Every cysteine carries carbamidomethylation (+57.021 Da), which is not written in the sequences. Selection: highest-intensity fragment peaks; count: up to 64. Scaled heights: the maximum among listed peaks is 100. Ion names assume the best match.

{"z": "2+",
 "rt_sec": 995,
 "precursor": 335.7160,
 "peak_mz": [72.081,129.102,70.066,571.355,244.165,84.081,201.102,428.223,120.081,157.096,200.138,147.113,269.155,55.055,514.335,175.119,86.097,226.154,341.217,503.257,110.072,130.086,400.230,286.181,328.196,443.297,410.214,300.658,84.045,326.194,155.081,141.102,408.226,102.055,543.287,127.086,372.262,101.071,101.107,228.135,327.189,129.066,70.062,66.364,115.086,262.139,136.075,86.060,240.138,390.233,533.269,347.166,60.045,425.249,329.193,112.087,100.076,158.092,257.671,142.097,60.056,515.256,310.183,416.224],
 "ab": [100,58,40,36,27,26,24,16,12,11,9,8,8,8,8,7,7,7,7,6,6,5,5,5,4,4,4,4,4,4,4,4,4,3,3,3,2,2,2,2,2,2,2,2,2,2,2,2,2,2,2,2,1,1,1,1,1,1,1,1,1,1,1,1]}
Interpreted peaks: 147.113 (y1+), 244.165 (y2+), 372.262 (y3+), 443.297 (y4+), 514.335 (y5+), 257.671 (y5++), 571.355 (y6+), 286.181 (y6++), 157.096 (b2+), 228.135 (b3+), 130.086 (y1-NH3+), 226.154 (y2-H2O+), 129.102 (a2+), 200.138 (a3+), 101.071 (int(GA-CO)), 129.066 (int(GA)), 328.196 (int(GAAK)), 70.066 (Imm-P), 72.081 (Imm-V), 84.081 (Imm-K-NH3), 101.107 (Imm-K)
Candidate: VGAAKPK
P(correct): 0.99
Monoisotopic mass: 669.4174 Da | Share of listed intensity explained: 67% | Observed mass: 669.417 Da | Order not shown by the fragments: none

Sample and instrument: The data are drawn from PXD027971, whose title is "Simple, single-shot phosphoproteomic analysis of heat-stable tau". Species listed for the study: Macaca mulatta and Rattus norvegicus. The study develops an antibody-free, single-shot LC-MS/MS method to profile phosphorylation across the whole heat-stable tau protein, first in young versus aged rat frontal cortex and then in rhesus macaque prefrontal cortex. Macaques of different ages, young (<18 years) and aged (>18 years), including an aged animal with known low tau phosphorylation, were analysed. Each sample was run as total lysate and after TiO2 phosphopeptide enrichment, using either DTT or TCEP reduction. Experimental condition: material: dorsolateral prefrontal cortex; time: 19.5 years of age; age group: aged, low tau phosphorylation; extract: heat-stable fraction, total lysate (unenriched). The digest was prepared with trypsin. For these measurements the instrument was Q Exactive.